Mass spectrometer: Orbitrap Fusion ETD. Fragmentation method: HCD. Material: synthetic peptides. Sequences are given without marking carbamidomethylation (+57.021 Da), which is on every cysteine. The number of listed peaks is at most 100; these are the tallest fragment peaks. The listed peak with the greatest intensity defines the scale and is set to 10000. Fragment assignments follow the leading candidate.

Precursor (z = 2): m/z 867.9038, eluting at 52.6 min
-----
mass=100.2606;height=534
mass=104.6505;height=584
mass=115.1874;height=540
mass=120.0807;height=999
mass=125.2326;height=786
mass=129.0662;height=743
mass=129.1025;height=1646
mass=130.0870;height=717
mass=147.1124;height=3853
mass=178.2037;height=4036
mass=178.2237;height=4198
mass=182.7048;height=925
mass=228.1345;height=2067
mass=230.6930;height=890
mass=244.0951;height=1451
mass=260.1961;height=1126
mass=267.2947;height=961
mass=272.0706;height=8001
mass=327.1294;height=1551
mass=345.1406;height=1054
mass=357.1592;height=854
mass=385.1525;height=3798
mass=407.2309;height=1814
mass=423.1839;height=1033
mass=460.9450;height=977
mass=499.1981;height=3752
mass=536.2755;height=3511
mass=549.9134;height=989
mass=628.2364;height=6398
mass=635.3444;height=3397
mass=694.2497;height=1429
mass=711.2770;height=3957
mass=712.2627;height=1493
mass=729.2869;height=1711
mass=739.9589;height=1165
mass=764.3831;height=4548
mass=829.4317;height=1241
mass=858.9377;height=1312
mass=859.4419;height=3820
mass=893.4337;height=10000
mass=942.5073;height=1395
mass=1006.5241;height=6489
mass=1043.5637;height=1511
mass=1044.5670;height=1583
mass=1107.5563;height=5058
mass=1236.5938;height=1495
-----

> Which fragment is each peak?
m/z 147.1124: y1
m/z 260.1961: y2
m/z 407.2309: y3
m/z 536.2755: y4
m/z 635.3444: y5
m/z 764.3831: y6
m/z 893.4337: y7
m/z 1006.5241: y8
m/z 1107.5563: y9
m/z 1236.5938: y10
m/z 272.0706: b2
m/z 385.1525: b3
m/z 499.1981: b4
m/z 628.2364: b5
m/z 729.2869: b6
m/z 129.1025: y1-H2O
m/z 130.0870: y1-NH3
m/z 829.4317: y7-CH4SO
m/z 942.5073: y8-CH4SO
m/z 1043.5637: y9-CH4SO
m/z 711.2770: b6-H2O
m/z 712.2627: b6-NH3
m/z 357.1592: a3
m/z 228.1345: internal LN
m/z 244.0951: internal NE
m/z 327.1294: internal NET-H2O
m/z 345.1406: internal NET
m/z 1044.5670: y9-CH4SO iso1

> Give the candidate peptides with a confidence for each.
(-17.03)-QCLNETLEEVEM(+15.99)LK
Estimated probability: 99%

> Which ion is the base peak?
The peak at m/z 893.4337 is the ion y7, which here means the last 7 residues (EEVEMLK), charge 1+.

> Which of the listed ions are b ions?
b2, b3, b4, b5 and b6.

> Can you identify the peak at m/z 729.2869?
The signal at m/z 729.2869 is annotated b6: the first 6 residues (QCLNET), charge 1+.